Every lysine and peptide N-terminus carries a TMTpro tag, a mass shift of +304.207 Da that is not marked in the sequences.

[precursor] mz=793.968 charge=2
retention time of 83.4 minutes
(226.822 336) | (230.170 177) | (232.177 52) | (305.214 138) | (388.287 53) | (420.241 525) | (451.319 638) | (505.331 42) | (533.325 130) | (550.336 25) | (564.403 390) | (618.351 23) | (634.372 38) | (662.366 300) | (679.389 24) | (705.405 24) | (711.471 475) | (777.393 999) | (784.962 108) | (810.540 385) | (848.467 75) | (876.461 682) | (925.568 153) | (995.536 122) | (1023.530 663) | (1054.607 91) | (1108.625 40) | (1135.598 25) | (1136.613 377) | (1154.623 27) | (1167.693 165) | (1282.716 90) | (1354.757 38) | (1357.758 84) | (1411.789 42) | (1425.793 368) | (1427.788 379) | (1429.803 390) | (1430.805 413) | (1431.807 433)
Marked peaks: 451.319: y1 +K, 564.403: y2 +L, 711.471: y3 +F, 810.540: y4 +V, 925.568: y5 +D, 1054.607: y6 +E, 1167.693: y7 +L, 420.241: b1 +D, 533.325: b2 +L, 662.366: b3 +E, 777.393: b4 +D, 876.461: b5 +V, 1023.530: b6 +F, 1136.613: b7 +L, 505.331: a2, 634.372: a3, 848.467: a5, 995.536: a6, 1108.625: a7, 784.962: parent-H2O(2+), 305.214: cleaved tag
Peptide candidates: {"DLEDVFLK": 0.99}
Modifications: only the fixed ones | Explained intensity: 69% | Bond coverage: 7 of 7 | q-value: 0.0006 | Source protein: ATP-binding protein of ABC transporter (gldA, Q6MP43) | Protein's organism: Bdellovibrio bacteriovorus | Observed mass: 1585.921 Da | Residues the ladder does not order: none

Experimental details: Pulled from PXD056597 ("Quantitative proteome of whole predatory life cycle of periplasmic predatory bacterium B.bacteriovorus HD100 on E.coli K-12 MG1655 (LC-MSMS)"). The biological material was derived from Bdellovibrio bacteriovorus HD100. Conditions of this sample: strain: HD100 and K-12 MG1655; material: cell pellet; genotype: wild type; medium: Ca/HEPES buffer. Peptides were generated by digestion with trypsin. Spectrometer: Orbitrap Fusion Lumos.